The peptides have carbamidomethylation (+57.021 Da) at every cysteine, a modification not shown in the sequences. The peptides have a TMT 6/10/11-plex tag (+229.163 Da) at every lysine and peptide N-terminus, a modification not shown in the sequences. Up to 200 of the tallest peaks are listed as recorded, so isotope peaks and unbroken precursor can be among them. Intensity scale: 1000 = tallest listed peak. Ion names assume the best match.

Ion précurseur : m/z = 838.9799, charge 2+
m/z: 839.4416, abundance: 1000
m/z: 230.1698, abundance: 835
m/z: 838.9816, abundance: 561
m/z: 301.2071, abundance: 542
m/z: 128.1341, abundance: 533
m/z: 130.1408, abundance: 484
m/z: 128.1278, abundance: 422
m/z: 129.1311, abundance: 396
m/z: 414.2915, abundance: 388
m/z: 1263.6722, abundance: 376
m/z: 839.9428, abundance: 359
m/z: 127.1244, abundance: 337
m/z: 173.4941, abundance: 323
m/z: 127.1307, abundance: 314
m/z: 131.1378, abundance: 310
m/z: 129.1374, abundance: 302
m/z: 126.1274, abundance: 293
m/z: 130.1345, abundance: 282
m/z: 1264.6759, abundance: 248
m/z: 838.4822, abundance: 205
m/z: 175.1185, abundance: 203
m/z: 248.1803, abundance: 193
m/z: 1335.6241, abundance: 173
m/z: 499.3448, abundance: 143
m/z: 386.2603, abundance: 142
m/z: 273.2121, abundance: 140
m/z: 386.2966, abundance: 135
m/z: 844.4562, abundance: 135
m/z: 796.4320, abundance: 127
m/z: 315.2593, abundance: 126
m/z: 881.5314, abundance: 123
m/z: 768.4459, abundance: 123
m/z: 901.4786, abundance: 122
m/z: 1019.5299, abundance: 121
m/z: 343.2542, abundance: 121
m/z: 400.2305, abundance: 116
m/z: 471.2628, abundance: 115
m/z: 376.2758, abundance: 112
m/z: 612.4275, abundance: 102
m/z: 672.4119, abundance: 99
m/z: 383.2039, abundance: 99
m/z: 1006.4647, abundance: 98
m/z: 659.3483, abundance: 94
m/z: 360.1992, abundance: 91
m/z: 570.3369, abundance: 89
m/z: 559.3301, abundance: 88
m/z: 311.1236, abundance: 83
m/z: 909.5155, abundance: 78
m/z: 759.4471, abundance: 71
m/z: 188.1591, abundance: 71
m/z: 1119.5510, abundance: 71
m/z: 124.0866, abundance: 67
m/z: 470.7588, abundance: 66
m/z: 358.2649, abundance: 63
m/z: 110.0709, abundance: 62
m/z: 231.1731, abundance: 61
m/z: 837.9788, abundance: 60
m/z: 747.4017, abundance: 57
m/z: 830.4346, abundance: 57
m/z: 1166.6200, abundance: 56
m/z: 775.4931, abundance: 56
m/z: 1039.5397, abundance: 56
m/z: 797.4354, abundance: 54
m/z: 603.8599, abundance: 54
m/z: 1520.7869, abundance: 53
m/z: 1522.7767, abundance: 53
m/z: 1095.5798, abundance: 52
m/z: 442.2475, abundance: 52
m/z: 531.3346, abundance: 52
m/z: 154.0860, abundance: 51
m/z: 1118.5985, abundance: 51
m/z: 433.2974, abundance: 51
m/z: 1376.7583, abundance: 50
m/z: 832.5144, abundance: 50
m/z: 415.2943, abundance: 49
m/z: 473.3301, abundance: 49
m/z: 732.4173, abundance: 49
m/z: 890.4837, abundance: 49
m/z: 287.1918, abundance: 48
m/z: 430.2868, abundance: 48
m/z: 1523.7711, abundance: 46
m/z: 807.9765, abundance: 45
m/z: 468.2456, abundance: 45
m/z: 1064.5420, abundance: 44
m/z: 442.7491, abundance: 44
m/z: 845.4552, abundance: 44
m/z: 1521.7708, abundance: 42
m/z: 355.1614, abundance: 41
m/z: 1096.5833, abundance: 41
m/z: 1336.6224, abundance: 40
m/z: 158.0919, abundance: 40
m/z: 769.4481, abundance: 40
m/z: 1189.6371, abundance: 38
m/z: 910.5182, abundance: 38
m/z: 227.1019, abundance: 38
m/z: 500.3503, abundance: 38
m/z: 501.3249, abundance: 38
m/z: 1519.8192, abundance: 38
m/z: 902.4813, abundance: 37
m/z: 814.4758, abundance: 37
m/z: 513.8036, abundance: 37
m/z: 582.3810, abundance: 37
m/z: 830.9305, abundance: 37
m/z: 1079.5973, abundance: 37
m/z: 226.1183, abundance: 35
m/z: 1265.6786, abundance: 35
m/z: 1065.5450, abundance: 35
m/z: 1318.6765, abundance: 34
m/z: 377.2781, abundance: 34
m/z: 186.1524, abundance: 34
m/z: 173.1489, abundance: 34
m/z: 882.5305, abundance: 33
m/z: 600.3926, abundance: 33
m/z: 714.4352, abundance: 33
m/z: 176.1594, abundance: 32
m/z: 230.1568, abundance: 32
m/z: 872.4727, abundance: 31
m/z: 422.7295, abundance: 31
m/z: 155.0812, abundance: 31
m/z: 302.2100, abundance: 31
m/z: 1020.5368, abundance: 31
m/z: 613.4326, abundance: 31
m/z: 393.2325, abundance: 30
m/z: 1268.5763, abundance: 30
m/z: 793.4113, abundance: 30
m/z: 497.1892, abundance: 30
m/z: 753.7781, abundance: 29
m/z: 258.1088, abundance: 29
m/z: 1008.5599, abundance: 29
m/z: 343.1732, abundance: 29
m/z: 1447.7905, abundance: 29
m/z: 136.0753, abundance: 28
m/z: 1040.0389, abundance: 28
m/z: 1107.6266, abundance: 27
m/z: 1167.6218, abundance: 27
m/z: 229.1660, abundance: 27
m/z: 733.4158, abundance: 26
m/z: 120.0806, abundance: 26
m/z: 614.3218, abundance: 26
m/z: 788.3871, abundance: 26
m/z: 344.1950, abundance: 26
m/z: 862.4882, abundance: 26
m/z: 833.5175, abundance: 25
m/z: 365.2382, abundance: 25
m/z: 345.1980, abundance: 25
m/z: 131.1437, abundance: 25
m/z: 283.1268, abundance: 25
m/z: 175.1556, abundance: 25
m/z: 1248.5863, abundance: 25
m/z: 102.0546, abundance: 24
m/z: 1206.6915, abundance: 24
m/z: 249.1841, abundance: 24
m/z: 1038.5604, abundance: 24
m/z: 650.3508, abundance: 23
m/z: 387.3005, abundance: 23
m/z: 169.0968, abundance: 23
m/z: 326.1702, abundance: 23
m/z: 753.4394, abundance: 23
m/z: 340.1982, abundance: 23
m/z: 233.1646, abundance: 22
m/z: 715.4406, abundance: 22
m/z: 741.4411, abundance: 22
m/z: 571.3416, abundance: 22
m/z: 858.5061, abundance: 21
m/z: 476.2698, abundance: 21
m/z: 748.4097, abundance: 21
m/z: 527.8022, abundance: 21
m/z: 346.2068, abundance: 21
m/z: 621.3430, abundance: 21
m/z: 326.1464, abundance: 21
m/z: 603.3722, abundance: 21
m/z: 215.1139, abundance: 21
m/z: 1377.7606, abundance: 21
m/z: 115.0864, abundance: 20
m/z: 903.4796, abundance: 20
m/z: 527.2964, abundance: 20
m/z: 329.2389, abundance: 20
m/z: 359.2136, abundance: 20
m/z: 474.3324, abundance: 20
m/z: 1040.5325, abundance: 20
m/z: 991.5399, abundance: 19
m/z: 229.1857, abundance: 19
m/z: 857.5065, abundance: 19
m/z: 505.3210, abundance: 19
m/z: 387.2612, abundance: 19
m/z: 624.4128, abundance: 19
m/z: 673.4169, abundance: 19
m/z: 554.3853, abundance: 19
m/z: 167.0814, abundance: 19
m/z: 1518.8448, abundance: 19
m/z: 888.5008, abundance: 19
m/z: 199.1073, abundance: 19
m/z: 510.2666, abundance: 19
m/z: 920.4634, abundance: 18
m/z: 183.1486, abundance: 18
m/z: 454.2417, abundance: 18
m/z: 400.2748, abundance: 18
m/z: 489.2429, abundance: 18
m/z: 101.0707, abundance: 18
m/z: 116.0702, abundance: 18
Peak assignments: 230.17 is cleaved tag; 838.98 is precursor(2+); 301.21 is b1; 128.13 is reporter ion; 130.14 is reporter ion; 128.13 is reporter ion; 129.13 is reporter ion; 414.29 is b2; 1263.67 is y13; 127.12 is reporter ion; 127.13 is reporter ion; 131.14 is reporter ion; 129.14 is reporter ion; 126.13 is reporter ion; 130.13 is reporter ion; 1264.68 is y13+i; 175.12 is y1; 273.21 is a1; 386.30 is a2; 796.43 is y8; 881.53 is b7; 768.45 is b6; 400.23 is y4; 471.26 is y5; 383.20 is y4-17; 570.34 is y6; 909.52 is y9; 231.17 is cleaved tag+i; 1166.62 is y12; 797.44 is y8+i; 1095.58 is y11; 1376.76 is y14; 415.29 is b2+i; 468.25 is int(PAGEL); 355.16 is int(PAGE); 1096.58 is y11+i; 158.09 is y1-17; 769.45 is b6+i; 910.52 is y9+i; 582.38 is b4; 226.12 is int(PAG); 1265.68 is y13+2i; 882.53 is b7+i; 302.21 is b1+i; 258.11 is int(AGE); 1107.63 is b9; 1167.62 is y12+i; 131.14 is reporter ion; 102.05 is imm. E; 1206.69 is b10; 1038.56 is y10; 387.30 is a2+i; 326.17 is int(PEV); 571.34 is y6+i; 1377.76 is y14+i; 554.39 is a4; 454.24 is y5-17
Ranked matches: {"ALPAGELPEVAPGAR": 0.99}
Modified residues: only the fixed ones
Molecular formula: C72[13C]4H126N19[15N]O22
Theoretical neutral mass: 1675.9460 Da
Explained intensity: 53%
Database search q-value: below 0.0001
Measured neutral mass: 1675.945 Da
Another precursor seems to contribute: ISEISMEVAEQGR (2+), giving 360.20 is y3; 430.29 is b2; 489.24 is y4; 559.33 is b3; 659.35 is y6; 672.41 is b4; 759.45 is b5; 788.39 is y7; 890.48 is b6; 1006.46 is y9; 1019.53 is b7; 1118.60 is b8; 1119.55 is y10; 1189.64 is b9; 1248.59 is y11; 1318.68 is b10; 1335.62 is y12

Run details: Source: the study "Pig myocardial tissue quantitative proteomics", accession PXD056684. Sampled organism(s): Sus scrofa domesticus. Recorded for this sample: strain: Large White; material: myocardial tissue. Enzyme: trypsin. The spectra come from Orbitrap Fusion, and fragmentation was by HCD.